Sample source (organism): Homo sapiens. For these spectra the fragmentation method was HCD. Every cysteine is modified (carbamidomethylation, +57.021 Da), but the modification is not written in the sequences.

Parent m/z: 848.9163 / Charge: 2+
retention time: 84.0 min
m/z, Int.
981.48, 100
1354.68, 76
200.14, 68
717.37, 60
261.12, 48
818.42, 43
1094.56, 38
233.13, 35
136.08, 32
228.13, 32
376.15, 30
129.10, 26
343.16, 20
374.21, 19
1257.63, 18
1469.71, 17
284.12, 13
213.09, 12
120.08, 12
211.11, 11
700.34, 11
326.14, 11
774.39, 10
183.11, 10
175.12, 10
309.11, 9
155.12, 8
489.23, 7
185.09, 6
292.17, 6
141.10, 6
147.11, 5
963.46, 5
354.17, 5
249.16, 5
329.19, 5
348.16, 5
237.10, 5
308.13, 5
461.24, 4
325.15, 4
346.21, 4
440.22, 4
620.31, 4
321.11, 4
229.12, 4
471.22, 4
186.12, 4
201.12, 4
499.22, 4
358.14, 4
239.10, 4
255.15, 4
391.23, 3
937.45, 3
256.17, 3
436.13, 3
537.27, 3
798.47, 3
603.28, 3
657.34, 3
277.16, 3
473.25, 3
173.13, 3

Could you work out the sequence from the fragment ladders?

The precursor m/z of 848.9163 at charge 2+ translates to a neutral mass of 1695.818 Da.

Reading the y ions from the C-terminus, with water plus a proton (19.018) as the start:
y1 175.12: +156.10 = R
y3 329.19: +154.07 = a gap (could be G + P, in either order)
y5 473.25: +144.06 = a gap (could be G + S, in either order)
y6 620.31: +147.06 = F
y7 717.37: +97.06 = P
y8 818.42: +101.05 = T
y9 981.48: +163.06 = Y
y10 1094.56: +113.08 = L/I
y11 1257.63: +163.07 = Y
y12 1354.68: +97.05 = P
y13 1469.71: +115.03 = D
Last y ion to whole peptide (MH+): 227.12 = a gap (could be L/I + N, or Q + V, in either order)

b series from the N-terminal end, starting value H+ (1.007):
b2 228.13: +227.12 = a gap (could be A + R, or L/I + N, or Q + V, in either order)
b3 343.16: +115.03 = D
b4 440.22: +97.06 = P
b5 603.28: +163.06 = Y

Reading, N- to C-terminus: [gap 227.12]DPYLYTPF[gap 144.06][gap 154.07]R (unresolved stretches are given as masses). L is written for L/I.

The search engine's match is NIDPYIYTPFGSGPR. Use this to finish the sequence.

- NI: calculated 227.127, observed 227.12
- GS: calculated 144.053, observed 144.06
- GP: calculated 154.074, observed 154.07
The whole peptide comes to 1695.826 Da, against 1695.818 measured.

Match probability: 0.99
Peak labels: 120.08 = imm(F) | 136.08 = imm(Y) | 175.12 = y1 | 185.09 = internal DP-CO | 200.14 = a2 | 201.12 = internal ID-CO | 211.11 = b2-NH3 | 213.09 = internal DP | 228.13 = b2 | 229.12 = internal ID | 233.13 = internal PY-CO | 249.16 = internal YI-CO | 255.15 = y2-NH3 | 261.12 = internal PY | 277.16 = internal YI | 325.15 = b3-H2O | 326.14 = b3-NH3 | 329.19 = y3 | 343.16 = b3 | 374.21 = internal PYI | 376.15 = internal DPY | 440.22 = b4 | 473.25 = y5 | 489.23 = internal IDPY | 537.27 = internal PYIY | 603.28 = b5 | 620.31 = y6 | 700.34 = y7-NH3 | 717.37 = y7 | 818.42 = y8 | 981.48 = y9 | 1094.56 = y10 | 1257.63 = y11 | 1354.68 = y12 | 1469.71 = y13